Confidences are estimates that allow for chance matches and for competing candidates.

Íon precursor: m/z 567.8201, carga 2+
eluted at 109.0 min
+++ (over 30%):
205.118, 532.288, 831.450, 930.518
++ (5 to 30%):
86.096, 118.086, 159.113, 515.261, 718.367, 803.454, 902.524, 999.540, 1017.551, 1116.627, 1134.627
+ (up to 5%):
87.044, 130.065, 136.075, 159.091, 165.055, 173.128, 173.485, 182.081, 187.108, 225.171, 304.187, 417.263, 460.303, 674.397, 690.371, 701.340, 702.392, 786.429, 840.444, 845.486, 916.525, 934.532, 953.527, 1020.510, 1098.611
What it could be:
* RLFDWLVSV (high)
Modified residues: none
Chemical formula: C55H83N13O13
Theoretical neutral mass: 1133.6233 Da
Mass error: +2.0 ppm
Share of listed intensity explained: 88%
Bond coverage: 6 of 8
Precursor neutral mass: 1133.626 Da
Order not shown by the fragments: R1-F3
Fragment assignments:
m/z 86.096: L/I immonium
m/z 118.086: y(1)
m/z 159.091: W immonium
m/z 187.108: y(2)-H2O
m/z 205.118: y(2)
m/z 304.187: y(3)
m/z 417.263: b(3)
m/z 515.261: b(4)-NH3
m/z 532.288: b(4)
m/z 690.371: a(5)
m/z 701.340: b(5)-NH3
m/z 718.367: b(5)
m/z 803.454: a(6)
m/z 831.450: b(6)
m/z 902.524: a(7)
m/z 930.518: b(7)
m/z 999.540: b(8)-H2O
m/z 1017.551: b(8)
m/z 1134.627: parent

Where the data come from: The sample originates from Homo sapiens. The spectra come from peptides that were not subjected to protease digestion. Measured on Orbitrap Fusion.